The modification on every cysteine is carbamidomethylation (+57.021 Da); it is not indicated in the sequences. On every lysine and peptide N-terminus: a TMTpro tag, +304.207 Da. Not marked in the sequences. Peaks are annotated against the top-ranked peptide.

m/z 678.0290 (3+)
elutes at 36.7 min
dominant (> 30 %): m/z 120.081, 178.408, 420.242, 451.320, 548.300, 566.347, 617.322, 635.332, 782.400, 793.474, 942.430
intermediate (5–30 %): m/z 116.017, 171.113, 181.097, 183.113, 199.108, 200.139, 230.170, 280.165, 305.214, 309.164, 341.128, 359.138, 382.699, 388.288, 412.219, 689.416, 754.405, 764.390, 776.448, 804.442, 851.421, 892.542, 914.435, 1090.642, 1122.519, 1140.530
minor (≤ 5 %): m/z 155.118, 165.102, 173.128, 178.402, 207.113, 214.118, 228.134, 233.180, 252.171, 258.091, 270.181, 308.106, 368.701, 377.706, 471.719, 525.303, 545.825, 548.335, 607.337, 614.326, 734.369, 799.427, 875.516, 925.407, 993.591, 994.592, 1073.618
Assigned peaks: y1 451.32; y2 566.35; y4 793.47; y5 892.54; y6 993.59; y7 1090.64; y7 2+ 545.83; b1 420.24; b2 548.30; b3 635.33; b4 782.40; b5 942.43; b7 1140.53; y2-H2O 548.34; y4-NH3 776.45; y5-NH3 875.52; y7-NH3 1073.62; b3-H2O 617.32; b4-H2O 764.39; b5-NH3 925.41; b7-H2O 1122.52; a3 607.34; a4 754.41; a5 914.44; internal-PT-CO 171.11; internal-PT-H2O 181.10; internal-PT 199.11; internal-NL-CO 200.14; internal-VN 214.12; internal-NL 228.13; internal-CP 258.09; internal-FC 308.11; internal-CPT-H2O 341.13; internal-CPT 359.14; internal-PTVN 412.22; internal-PTVNL 525.30; immonium F 120.08; tag ion 305.21; y6 M+1 994.59
Suggested sequence: N[Deamidated]QSFCPTVNLDK (prob. 99%)
Mods: deamidation on N1
Molecular formula: C76[13C]14H144N18[15N]4O28S
Bond coverage: 10 of 11
Source protein: Large ribosomal subunit protein uL15 (RPL27A, P46776)
Residues: 66-77
Organism: Homo sapiens

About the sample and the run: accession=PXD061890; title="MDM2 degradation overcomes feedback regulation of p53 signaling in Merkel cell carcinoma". The biological material was derived from Homo sapiens. The digest was prepared with trypsin. Instrument and fragmentation method: Orbitrap Fusion Lumos, HCD.